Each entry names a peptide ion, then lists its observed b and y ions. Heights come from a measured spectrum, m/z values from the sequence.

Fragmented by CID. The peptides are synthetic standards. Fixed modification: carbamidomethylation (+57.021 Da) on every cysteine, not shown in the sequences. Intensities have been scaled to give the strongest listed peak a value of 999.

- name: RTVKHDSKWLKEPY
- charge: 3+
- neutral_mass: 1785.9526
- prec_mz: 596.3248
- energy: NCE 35
(182.081, 36) "y1"
(243.163, 7) "b4²⁺"
(258.156, 7) "b2"
(279.134, 358) "y2"
(311.693, 10) "b5²⁺"
(325.181, 6) "y5²⁺"
(357.224, 20) "b3"
(369.206, 131) "b6²⁺"
(408.177, 24) "y3"
(412.722, 51) "b7²⁺"
(418.221, 5) "y6²⁺"
(476.770, 166) "b8²⁺"
(482.269, 28) "y7²⁺"
(485.319, 136) "b4"
(525.785, 274) "y8²⁺"
(536.271, 310) "y4"
(569.809, 43) "b9²⁺"
(583.298, 24) "y9²⁺"
(622.378, 45) "b5"
(626.352, 214) "b10²⁺"
(649.356, 53) "y5"
(651.828, 56) "y10²⁺"
(690.399, 314) "b11²⁺"
(715.875, 13) "y11²⁺"
(737.405, 362) "b6"
(754.920, 999) "b12²⁺"
(765.409, 7) "y12²⁺"
(803.447, 11) "b13²⁺"
(815.933, 20) "y13²⁺"
(824.437, 22) "b7"
(835.435, 104) "y6"
(952.532, 18) "b8"
(963.530, 12) "y7"
(1050.562, 38) "y8"
(1138.612, 7) "b9"
(1165.589, 11) "y9"
(1251.696, 7) "b10"
(1302.648, 1) "y10"

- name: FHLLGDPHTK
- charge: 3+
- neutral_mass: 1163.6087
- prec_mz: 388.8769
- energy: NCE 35
(143.071, 1) "b2²⁺"
(147.113, 5) "y1"
(193.113, 8) "y3²⁺"
(199.613, 15) "b3²⁺"
(241.640, 999) "y4²⁺"
(248.160, 28) "y2"
(256.155, 1) "b4²⁺"
(284.666, 2) "b5²⁺"
(285.135, 86) "b2"
(299.153, 5) "y5²⁺"
(327.664, 15) "y6²⁺"
(342.179, 12) "b6²⁺"
(398.219, 23) "b3"
(440.748, 43) "y8²⁺"
(459.235, 6) "b8²⁺"
(482.272, 37) "y4"
(509.277, 16) "y9²⁺"
(509.759, 16) "b9²⁺"
(511.303, 16) "b4"
(568.324, 8) "b5"
(597.299, 4) "y5"
(654.321, 33) "y6"
(683.351, 346) "b6"
(767.405, 3) "y7"
(780.404, 1) "b7"
(917.463, 1) "b8"

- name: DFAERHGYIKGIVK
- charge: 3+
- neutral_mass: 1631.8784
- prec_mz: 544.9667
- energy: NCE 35
(180.136, 2) "y3²⁺"
(246.181, 30) "y2"
(263.103, 79) "b2"
(272.694, 3) "y5²⁺"
(310.145, 2) "b5²⁺"
(329.237, 10) "y6²⁺"
(334.140, 33) "b3"
(359.265, 7) "y3"
(378.675, 62) "b6²⁺"
(407.186, 81) "b7²⁺"
(410.768, 15) "y7²⁺"
(416.287, 82) "y4"
(439.279, 76) "y8²⁺"
(463.182, 15) "b4"
(488.717, 176) "b8²⁺"
(585.859, 183) "y10²⁺"
(609.307, 69) "b10²⁺"
(619.283, 38) "b5"
(637.817, 76) "b11²⁺"
(650.380, 208) "y11²⁺"
(657.466, 91) "y6"
(685.899, 999) "y12²⁺"
(694.359, 190) "b12²⁺"
(743.894, 654) "b13²⁺"
(756.342, 82) "b6"
(759.433, 15) "y13²⁺"
(813.364, 26) "b7"
(820.529, 33) "y7"
(877.551, 49) "y8"
(976.427, 32) "b8"
(1014.609, 7) "y9"
(1089.511, 48) "b9"
(1217.606, 2) "b10"

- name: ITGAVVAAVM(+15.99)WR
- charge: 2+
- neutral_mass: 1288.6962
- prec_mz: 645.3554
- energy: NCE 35
(215.139, 23) "b2"
(272.160, 17) "b3"
(343.198, 104) "b4"
(361.198, 287) "y2"
(375.192, 1) "y6²⁺"
(442.266, 457) "b5"
(474.260, 10) "y8²⁺"
(508.234, 556) "y3"
(538.289, 38) "y10²⁺"
(541.334, 450) "b6"
(588.813, 42) "y11²⁺"
(607.302, 659) "y4"
(612.372, 409) "b7"
(678.339, 786) "y5"
(683.409, 364) "b8"
(749.376, 933) "y6"
(782.477, 272) "b9"
(848.445, 999) "y7"
(929.512, 200) "b10"
(947.513, 273) "y8"
(1018.550, 19) "y9"
(1075.572, 136) "y10"
(1115.592, 72) "b11"
(1176.619, 11) "y11"

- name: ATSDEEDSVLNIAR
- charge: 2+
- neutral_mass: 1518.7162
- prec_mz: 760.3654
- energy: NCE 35
(246.156, 195) "y2"
(260.124, 3) "b3"
(359.240, 198) "y3"
(375.151, 37) "b4"
(444.251, 2) "y8²⁺"
(473.283, 823) "y4"
(504.194, 64) "b5"
(573.293, 3) "y10²⁺"
(586.367, 999) "y5"
(630.807, 10) "y11²⁺"
(633.236, 128) "b6"
(674.323, 200) "y12²⁺"
(685.436, 219) "y6"
(724.847, 46) "y13²⁺"
(748.263, 173) "b7"
(772.468, 291) "y7"
(835.295, 85) "b8"
(887.495, 456) "y8"
(934.364, 271) "b9"
(1016.537, 322) "y9"
(1047.448, 262) "b10"
(1145.580, 126) "y10"
(1161.491, 120) "b11"
(1260.607, 78) "y11"
(1274.575, 230) "b12"
(1345.612, 108) "b13"
(1347.639, 91) "y12"

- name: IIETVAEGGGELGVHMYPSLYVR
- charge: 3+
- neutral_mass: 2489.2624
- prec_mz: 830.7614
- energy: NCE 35
(274.187, 2) "y2"
(275.671, 1) "y4²⁺"
(356.218, 46) "b3"
(367.713, 15) "y6²⁺"
(437.251, 15) "y3"
(449.245, 7) "y7²⁺"
(457.266, 63) "b4"
(550.335, 6) "y4"
(556.334, 228) "b5"
(583.295, 155) "y9²⁺"
(627.371, 96) "b6"
(632.829, 47) "y10²⁺"
(637.367, 8) "y5"
(661.340, 349) "y11²⁺"
(717.882, 201) "y12²⁺"
(731.880, 32) "b15²⁺"
(734.420, 212) "y6"
(756.414, 205) "b7"
(782.403, 107) "y13²⁺"
(797.401, 49) "b16²⁺"
(813.435, 159) "b8"
(870.457, 110) "b9"
(897.483, 80) "y7"
(927.459, 34) "b18²⁺"
(927.478, 34) "b10"
(932.457, 999) "y17²⁺"
(970.975, 40) "b19²⁺"
(1028.523, 58) "y8"
(1056.521, 52) "b11"
(1165.582, 57) "y9"
(1169.605, 65) "b12"
(1189.096, 16) "y22²⁺"
(1226.626, 15) "b13"
(1264.651, 6) "y10"
(1321.672, 14) "y11"
(1325.695, 28) "b14"
(1434.756, 3) "y12"
(1756.857, 1) "b17"

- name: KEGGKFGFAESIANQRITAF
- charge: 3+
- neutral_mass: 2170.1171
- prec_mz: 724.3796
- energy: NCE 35
(237.123, 98) "y2"
(250.645, 1) "b5²⁺"
(258.145, 19) "b2"
(304.182, 7) "y5²⁺"
(315.166, 11) "b3"
(324.179, 7) "b6²⁺"
(338.171, 49) "y3"
(368.211, 5) "y6²⁺"
(372.188, 25) "b4"
(425.233, 37) "y7²⁺"
(426.224, 35) "b8²⁺"
(451.255, 44) "y4"
(460.751, 33) "y8²⁺"
(461.743, 68) "b9²⁺"
(500.283, 61) "b5"
(517.293, 99) "y9²⁺"
(526.264, 170) "b10²⁺"
(560.809, 135) "y10²⁺"
(569.780, 252) "b11²⁺"
(607.356, 235) "y5"
(625.330, 126) "y11²⁺"
(626.322, 712) "b12²⁺"
(647.351, 124) "b6"
(660.849, 37) "y12²⁺"
(661.841, 519) "b13²⁺"
(704.373, 84) "b7"
(734.383, 16) "y13²⁺"
(735.415, 154) "y6"
(782.891, 187) "b15²⁺"
(836.428, 31) "y15²⁺"
(849.458, 698) "y7"
(851.441, 131) "b8"
(860.942, 457) "b16²⁺"
(900.476, 53) "y16²⁺"
(917.484, 999) "b17²⁺"
(920.495, 947) "y8"
(922.478, 210) "b9"
(928.986, 17) "y17²⁺"
(957.497, 287) "y18²⁺"
(968.008, 919) "b18²⁺"
(1003.526, 902) "b19²⁺"
(1022.018, 825) "y19²⁺"
(1033.579, 155) "y9"
(1051.521, 93) "b10"
(1120.611, 149) "y10"
(1138.553, 46) "b11"
(1249.654, 25) "y11"
(1251.637, 37) "b12"
(1320.691, 21) "y12"
(1322.674, 18) "b13"
(1436.717, 2) "b14"
(1467.759, 2) "y13"
(1524.781, 4) "y14"

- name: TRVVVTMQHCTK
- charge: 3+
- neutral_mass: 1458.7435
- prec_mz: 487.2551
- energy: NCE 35
(129.582, 1) "b2²⁺"
(147.113, 43) "y1"
(179.116, 5) "b3²⁺"
(248.160, 60) "y2"
(258.156, 45) "b2"
(273.129, 117) "y4²⁺"
(278.184, 15) "b5²⁺"
(328.708, 352) "b6²⁺"
(337.158, 50) "y5²⁺"
(357.224, 97) "b3"
(394.228, 155) "b7²⁺"
(402.678, 185) "y6²⁺"
(408.191, 411) "y3"
(453.202, 347) "y7²⁺"
(456.293, 387) "b4"
(458.258, 158) "b8²⁺"
(502.736, 41) "y8²⁺"
(545.250, 720) "y4"
(552.270, 28) "y9²⁺"
(555.361, 548) "b5"
(601.805, 94) "y10²⁺"
(606.802, 169) "b10²⁺"
(656.409, 999) "b6"
(657.326, 619) "b11²⁺"
(673.309, 515) "y5"
(787.449, 285) "b7"
(804.349, 218) "y6"
(905.397, 102) "y7"
(915.508, 159) "b8"
(1004.465, 4) "y8"
(1052.567, 7) "b9"
(1103.534, 3) "y9"

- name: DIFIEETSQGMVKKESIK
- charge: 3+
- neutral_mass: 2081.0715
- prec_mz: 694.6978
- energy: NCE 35
(229.118, 51) "b2"
(260.197, 8) "y2"
(347.229, 6) "y3"
(366.734, 5) "y6²⁺"
(376.187, 108) "b3"
(416.269, 10) "y7²⁺"
(476.271, 16) "y4"
(481.789, 18) "y8²⁺"
(489.271, 45) "b4"
(510.300, 27) "y9²⁺"
(574.329, 34) "y10²⁺"
(604.366, 34) "y5"
(617.845, 50) "y11²⁺"
(668.369, 161) "y12²⁺"
(732.890, 227) "y13²⁺"
(739.863, 20) "b13²⁺"
(747.356, 25) "b6"
(797.411, 797) "y14²⁺"
(831.530, 24) "y7"
(848.404, 32) "b7"
(853.953, 555) "y15²⁺"
(868.432, 28) "b15²⁺"
(911.948, 36) "b16²⁺"
(927.487, 999) "y16²⁺"
(935.436, 24) "b8"
(962.570, 9) "y8"
(968.490, 71) "b17²⁺"
(1019.592, 17) "y9"
(1063.494, 5) "b9"
(1120.516, 3) "b10"
(1147.650, 20) "y10"
(1234.682, 1) "y11"
(1251.556, 3) "b11"
(1335.730, 1) "y12"
(1350.625, 1) "b12"
(1464.773, 1) "y13"